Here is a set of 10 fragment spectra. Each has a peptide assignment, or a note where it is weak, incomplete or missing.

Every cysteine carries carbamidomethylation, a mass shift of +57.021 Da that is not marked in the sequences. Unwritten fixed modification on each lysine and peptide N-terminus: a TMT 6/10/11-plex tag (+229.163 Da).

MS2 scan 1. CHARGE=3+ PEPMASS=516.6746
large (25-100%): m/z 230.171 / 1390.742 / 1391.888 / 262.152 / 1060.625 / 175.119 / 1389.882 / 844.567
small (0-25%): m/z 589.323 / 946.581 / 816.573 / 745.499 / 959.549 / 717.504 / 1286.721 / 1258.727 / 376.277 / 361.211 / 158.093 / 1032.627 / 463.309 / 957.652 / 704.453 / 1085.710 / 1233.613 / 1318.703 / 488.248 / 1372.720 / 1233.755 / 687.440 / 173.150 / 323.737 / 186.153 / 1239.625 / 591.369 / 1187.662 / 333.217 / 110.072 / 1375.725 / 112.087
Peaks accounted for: whole tag at 230.171, y1 at 376.277, y2 at 463.309, y3 at 591.369, y4 at 704.453, a3 at 717.504, b3 at 745.499, a4 at 816.573, b4 at 844.567, b5 at 957.652, b6 at 1085.710
Best candidate: SKAVLQSK, probability 80%; or SKAVIQSK, probability 15%
I/L variants: identical fragment masses.

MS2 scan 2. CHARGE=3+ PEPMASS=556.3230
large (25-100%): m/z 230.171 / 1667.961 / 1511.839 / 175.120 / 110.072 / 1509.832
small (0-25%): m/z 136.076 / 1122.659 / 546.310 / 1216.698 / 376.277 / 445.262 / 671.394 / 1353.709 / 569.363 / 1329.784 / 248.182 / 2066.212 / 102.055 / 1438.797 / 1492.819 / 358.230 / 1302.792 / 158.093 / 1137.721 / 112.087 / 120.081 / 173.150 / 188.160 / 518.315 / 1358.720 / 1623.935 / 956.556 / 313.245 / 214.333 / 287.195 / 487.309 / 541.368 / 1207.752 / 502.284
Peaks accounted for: imm. E at 102.055, imm. R-NH3 at 112.087, imm. Y at 136.076, y1-NH3 at 158.093, y1 at 175.120, whole tag at 230.171, b1 at 287.195, b2 at 358.230, b3 at 445.262, a4 at 518.315, b4 at 546.310, PSEK internal at 671.394, b8 at 1216.698, b9 at 1329.784
Best candidate: GASTPSEKLYR, probability 99%
Mass error: +1.0 ppm | Explained intensity: 42% | Cleavages seen: 7 of 10 | Source protein: Unconventional myosin-IXb (MYO9B, Q13459) | Protein positions: 730-740

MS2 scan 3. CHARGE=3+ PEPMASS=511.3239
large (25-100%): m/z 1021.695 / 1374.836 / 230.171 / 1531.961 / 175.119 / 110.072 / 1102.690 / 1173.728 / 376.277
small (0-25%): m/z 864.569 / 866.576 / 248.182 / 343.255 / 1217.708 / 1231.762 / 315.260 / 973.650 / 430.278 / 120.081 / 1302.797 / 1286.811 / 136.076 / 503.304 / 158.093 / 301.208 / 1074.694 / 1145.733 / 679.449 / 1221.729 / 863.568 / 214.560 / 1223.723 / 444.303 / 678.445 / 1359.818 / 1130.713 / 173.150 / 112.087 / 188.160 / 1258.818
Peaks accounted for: imm. R-NH3 at 112.087, y1-NH3 at 158.093, y1 at 175.119, whole tag at 230.171, b1 at 301.208, y4 at 430.278, b3 at 503.304, b5 at 973.650, a6 at 1074.694, b6 at 1102.690, y8 at 1130.713, a7 at 1145.733, b7 at 1173.728, y9 at 1231.762, a8 at 1258.818, b8 at 1286.811, p at 1531.961
Best candidate: ATTIKEALAR, probability 99%
Mass error: -0.0 ppm | Explained intensity: 46% | Cleavages seen: 8 of 9 | Source protein: Dynein axonemal light chain 1 (DNAL1, Q4LDG9) | Protein positions: 4-13

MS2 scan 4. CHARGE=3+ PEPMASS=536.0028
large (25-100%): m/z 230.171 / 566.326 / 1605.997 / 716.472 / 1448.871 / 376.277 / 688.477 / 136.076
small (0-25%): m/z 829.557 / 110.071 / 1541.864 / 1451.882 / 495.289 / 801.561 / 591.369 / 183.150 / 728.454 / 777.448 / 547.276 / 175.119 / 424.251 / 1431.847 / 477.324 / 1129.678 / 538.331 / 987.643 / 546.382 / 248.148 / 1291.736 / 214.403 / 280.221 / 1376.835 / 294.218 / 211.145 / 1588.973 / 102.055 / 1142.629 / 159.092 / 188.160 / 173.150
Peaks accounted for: imm. E at 102.055, imm. W at 159.092, whole tag at 230.171, b1^2 at 294.218, y1 at 376.277, y2 at 477.324, y3 at 591.369, a2 at 688.477, b2 at 716.472, y4 at 777.448, a3 at 801.561, b3 at 829.557, b5 at 1129.678, p at 1605.997
Best candidate: KEIWNTK, probability 99%
Mass error: +0.4 ppm | Explained intensity: 50% | Cleavages seen: 6 of 6 | Source protein: Zinc finger MYM-type protein 3 (ZMYM3, Q14202) | Protein positions: 358-364

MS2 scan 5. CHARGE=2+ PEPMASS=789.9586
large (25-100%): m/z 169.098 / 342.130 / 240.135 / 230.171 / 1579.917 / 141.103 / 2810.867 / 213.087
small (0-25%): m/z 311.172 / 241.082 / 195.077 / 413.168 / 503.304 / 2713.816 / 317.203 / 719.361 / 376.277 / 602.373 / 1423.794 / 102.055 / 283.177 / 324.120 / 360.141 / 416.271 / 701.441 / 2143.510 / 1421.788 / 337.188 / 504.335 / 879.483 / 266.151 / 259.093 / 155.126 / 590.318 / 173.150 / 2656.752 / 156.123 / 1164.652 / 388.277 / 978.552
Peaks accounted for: imm. E at 102.055, whole tag at 230.171, b1 at 317.203, y1 at 376.277, a2 at 388.277, b2 at 416.271, b3 at 503.304, y2 at 504.335, b4 at 602.373, b5 at 701.441
Best candidate: SVSVVTGSEQK, probability 90%
Mass error: -0.2 ppm | Explained intensity: 22% | Cleavages seen: 7 of 10 | Source protein: Centrosomal protein of 131 kDa (CEP131, Q9UPN4) | Protein positions: 45-55

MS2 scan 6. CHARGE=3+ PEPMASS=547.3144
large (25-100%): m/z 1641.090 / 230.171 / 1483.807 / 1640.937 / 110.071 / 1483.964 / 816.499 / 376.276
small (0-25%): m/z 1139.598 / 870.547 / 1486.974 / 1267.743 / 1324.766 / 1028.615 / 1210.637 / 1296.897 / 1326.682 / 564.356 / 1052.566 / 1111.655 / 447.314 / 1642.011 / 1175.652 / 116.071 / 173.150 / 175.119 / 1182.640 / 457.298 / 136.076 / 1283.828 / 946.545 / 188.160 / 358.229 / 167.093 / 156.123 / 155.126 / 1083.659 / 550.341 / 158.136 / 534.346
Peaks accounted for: whole tag at 230.171, y1 at 376.276, y3 at 564.356, b3 at 816.499
Best candidate: NKDEMSTK, probability 90%
Mass error: -0.3 ppm | Explained intensity: 20% | Cleavages seen: 3 of 7 | Source protein: Plakophilin-3 (PKP3, Q9Y446) | Protein positions: 688-695

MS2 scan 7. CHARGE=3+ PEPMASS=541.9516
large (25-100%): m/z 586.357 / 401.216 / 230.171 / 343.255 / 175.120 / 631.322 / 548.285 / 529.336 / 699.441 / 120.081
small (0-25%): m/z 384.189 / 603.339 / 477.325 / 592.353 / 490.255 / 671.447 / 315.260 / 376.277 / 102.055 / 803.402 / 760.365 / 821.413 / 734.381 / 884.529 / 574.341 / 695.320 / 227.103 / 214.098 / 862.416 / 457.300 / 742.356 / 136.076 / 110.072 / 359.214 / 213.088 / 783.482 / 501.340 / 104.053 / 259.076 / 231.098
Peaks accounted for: imm. E at 102.055, imm. M at 104.053, imm. F at 120.081, y1 at 175.120, TE-H2O internal at 213.088, PE internal at 227.103, whole tag at 230.171, TE internal at 231.098, a1 at 315.260, b1 at 343.255, y3-NH3 at 384.189, y3 at 401.216, a2 at 501.340, b2 at 529.336, y4 at 548.285, b3 at 586.357, y5-CH4SO at 631.322, a4 at 671.447, y5 at 695.320, b4 at 699.441, y6-CH4SO at 760.365
Best candidate: LWGLTEM(ox)FPER, probability 99%
Mass error: +0.0 ppm | Explained intensity: 72% | Cleavages seen: 8 of 10 | Source protein: Mitochondrial import receptor subunit TOM22 homolog (TOMM22, Q9NS69) | Protein positions: 48-58

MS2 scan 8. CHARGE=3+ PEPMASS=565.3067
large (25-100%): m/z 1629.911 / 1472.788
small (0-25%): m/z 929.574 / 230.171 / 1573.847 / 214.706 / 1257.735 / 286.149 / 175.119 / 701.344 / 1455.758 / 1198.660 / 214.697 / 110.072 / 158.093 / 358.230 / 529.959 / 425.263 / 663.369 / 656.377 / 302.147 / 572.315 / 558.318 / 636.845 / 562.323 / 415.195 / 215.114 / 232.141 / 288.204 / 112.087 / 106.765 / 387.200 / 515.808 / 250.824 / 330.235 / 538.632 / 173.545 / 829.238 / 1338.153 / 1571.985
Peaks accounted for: imm. R-NH3 at 112.087, y1-NH3 at 158.093, y1 at 175.119, y2-NH3 at 215.114, whole tag at 230.171, y2 at 232.141, y3-NH3 at 302.147, a1 at 330.235, b1 at 358.230, b6^2 at 558.318, y6-CH4SO at 572.315, b4 at 701.344, y7-CH4SO at 929.574, b7-CH4SO at 1198.660
Best candidate: QNNDKGM(ox)ISGR, probability 90%
Mass error: -0.0 ppm | Explained intensity: 23% | Cleavages seen: 5 of 10 | Source protein: ATP-dependent RNA helicase DHX29 (DHX29, Q7Z478) | Protein positions: 108-118

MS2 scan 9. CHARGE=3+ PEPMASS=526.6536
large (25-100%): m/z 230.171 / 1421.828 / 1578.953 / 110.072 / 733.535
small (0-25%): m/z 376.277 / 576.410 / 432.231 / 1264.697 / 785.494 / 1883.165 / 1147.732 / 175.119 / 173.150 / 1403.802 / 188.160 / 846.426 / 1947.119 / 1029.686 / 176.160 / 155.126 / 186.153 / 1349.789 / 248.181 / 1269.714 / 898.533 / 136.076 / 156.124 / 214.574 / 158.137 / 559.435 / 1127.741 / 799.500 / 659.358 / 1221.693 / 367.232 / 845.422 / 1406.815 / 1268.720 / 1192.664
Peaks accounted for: whole tag at 230.171, y1 at 376.277, b2 at 432.231, b4 at 659.358, y2 at 733.535, b6 at 845.422
Best candidate: SDLNADKK, probability 90%
Mass error: -0.2 ppm | Explained intensity: 27% | Cleavages seen: 4 of 7 | Source protein: Microtubule-associated tumor suppressor 1 (MTUS1, Q9ULD2) | Protein positions: 559-566

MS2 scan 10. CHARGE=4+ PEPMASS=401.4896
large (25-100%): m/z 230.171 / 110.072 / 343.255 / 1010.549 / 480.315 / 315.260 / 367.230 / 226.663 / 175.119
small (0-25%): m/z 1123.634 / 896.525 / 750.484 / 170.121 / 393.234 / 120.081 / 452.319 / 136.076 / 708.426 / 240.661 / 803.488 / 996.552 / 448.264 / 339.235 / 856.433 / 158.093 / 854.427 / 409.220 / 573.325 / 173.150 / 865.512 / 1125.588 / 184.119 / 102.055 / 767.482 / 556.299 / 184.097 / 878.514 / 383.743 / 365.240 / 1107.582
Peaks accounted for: imm. E at 102.055, imm. H at 110.072, imm. F at 120.081, y1-NH3 at 158.093, y1 at 175.119, whole tag at 230.171, b2^2 at 240.661, a1 at 315.260, b1 at 343.255, y4^2 at 383.743, y3 at 409.220, y5^2 at 448.264, a2 at 452.319, b2 at 480.315, b4 at 708.426, y6 at 1010.549, y7 at 1123.634
Best candidate: IHLDEKSFR, probability 99%
Mass error: -0.1 ppm | Explained intensity: 67% | Cleavages seen: 7 of 8 | Source protein: Transaldolase (TALDO1, P37837) | Protein positions: 287-295

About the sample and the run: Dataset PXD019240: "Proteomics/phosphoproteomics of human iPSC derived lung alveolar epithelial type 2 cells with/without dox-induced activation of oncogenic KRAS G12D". Sample organism: Homo sapiens. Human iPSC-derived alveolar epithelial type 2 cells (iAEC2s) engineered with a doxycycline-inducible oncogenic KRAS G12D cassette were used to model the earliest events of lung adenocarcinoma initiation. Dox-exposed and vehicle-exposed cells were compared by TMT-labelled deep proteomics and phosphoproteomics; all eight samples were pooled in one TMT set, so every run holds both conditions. The proteins underwent trypsin digestion. Spectrometer: Q Exactive HF-X. Processing: isotope clusters collapsed and converted to charge 1; other peaks left as measured.